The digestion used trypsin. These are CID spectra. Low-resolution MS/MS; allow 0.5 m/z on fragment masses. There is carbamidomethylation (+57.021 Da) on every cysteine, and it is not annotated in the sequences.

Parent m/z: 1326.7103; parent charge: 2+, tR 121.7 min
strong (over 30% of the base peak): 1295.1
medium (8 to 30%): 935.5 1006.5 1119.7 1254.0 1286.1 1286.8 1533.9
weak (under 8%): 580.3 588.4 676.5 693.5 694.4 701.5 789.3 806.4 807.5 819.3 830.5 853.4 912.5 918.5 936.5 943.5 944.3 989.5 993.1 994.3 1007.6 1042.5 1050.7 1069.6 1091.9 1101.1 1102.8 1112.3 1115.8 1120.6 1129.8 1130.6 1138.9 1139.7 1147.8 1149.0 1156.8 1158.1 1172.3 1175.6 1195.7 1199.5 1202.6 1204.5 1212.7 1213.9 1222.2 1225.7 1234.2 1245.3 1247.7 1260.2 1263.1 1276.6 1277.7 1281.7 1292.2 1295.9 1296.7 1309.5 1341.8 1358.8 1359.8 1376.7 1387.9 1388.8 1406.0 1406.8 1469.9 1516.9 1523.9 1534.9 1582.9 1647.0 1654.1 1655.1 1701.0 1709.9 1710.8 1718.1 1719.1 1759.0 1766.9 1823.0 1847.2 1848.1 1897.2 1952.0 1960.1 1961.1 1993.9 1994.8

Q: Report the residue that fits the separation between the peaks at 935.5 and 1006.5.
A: Spacing 71.0 -> alanine (A), residue mass 71.0.

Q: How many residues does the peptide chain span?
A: The peptide is 23 residues long.

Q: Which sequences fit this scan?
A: ANHEQIIEAIKEM(ox)SVLELNDLVK
Confidence in the match: very likely, 90%

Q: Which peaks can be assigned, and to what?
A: y5 (588.4); b6-NH3 (676.5); b6 (693.5); y6 (701.5); b7-NH3 (789.3); b7 (806.4); b7 isotope (807.5); y7 (830.5); b8-NH3 (918.5); b8 (935.5); b8 isotope (936.5); y8 (943.5); b9-NH3 (989.5); b9 (1006.5); b9 isotope (1007.6); b10 (1119.7); b10 isotope (1120.6); y10 (1129.8); b11 (1247.7); b22^2 (1254.0); y11 (1276.6); b12-NH3 (1359.8); y12-H2O (1387.9); y13-NH3 (1516.9); b13 (1523.9); y13 (1533.9); y13 isotope (1534.9); a14 (1582.9); y14 (1647.0); b15 (1709.9); b15 isotope (1710.8); y15 (1718.1); y15 isotope (1719.1); b16 (1823.0); y16 (1847.2); y16 isotope (1848.1); b17 (1952.0); y17 (1960.1); y17 isotope (1961.1)

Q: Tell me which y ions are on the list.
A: y5, y6, y7, y8, y10, y11, y13, y14, y15, y16 and y17.

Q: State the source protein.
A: Large ribosomal subunit protein bL12 (rplL, A6QEJ2), residues 2 to 24.